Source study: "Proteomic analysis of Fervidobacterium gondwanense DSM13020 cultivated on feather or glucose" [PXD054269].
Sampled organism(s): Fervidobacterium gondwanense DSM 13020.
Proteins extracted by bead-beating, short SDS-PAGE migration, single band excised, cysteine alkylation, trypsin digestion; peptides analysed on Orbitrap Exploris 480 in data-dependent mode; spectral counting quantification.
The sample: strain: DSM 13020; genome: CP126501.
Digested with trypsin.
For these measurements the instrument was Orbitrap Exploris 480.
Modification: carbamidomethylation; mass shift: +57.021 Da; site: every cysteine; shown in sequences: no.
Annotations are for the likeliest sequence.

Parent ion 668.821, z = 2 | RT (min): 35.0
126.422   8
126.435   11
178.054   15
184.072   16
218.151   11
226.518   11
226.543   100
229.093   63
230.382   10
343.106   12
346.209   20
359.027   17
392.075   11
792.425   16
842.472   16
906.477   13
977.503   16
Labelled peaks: [(218.151, "y2"), (229.093, "b2"), (343.106, "b3-NH3"), (346.209, "y4"), (792.425, "y8"), (842.472, "y9-CH4SO"), (906.477, "y9"), (977.503, "y10")]
Interpretation: NNMANSLM[Oxidation]VGAAK, 0.99
Modifications: oxidation on M8
Molecular formula: C53H93N17O19S2
Share of listed intensity explained: 46%
Bonds covered: 6 of 12
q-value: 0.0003
Protein match: Ornithine carbamoyltransferase (SAMN02745226_01553, A0A1M7T590)
Location: 166-178
Precursor neutral mass: 1335.627 Da